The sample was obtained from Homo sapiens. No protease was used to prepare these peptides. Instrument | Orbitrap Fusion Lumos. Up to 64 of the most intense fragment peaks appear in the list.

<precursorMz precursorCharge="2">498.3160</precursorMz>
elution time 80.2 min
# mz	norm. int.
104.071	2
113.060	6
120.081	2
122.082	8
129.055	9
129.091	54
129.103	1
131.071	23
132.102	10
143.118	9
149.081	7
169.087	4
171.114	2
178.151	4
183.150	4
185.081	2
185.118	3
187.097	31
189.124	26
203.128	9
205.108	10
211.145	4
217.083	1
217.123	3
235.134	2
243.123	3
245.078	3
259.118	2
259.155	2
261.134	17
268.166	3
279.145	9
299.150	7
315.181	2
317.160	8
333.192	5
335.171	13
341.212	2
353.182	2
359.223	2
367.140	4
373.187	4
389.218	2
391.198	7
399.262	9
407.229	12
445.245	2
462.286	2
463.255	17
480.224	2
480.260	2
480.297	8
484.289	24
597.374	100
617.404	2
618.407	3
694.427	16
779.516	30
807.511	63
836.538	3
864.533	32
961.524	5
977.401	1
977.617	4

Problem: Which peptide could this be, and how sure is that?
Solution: RLVDLPLGL [high]

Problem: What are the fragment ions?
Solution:
y1: 132.102
y2: 189.124
y4: 399.262
b4: 484.289
b5: 597.374
b6: 694.427
b7: 807.511
b8: 864.533
y2-H2O: 171.114
a7: 779.516
a8: 836.538
int. LP-CO: 183.150
int. LP: 211.145
int. PLG: 268.166

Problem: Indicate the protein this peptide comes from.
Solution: E3 ubiquitin-protein ligase TRIP12 (TRIP12, Q14669), residues 1712 to 1720.

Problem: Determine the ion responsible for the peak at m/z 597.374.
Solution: m/z 597.374 is labelled b5, which refers to the first 5 residues (RLVDL), charge 1+.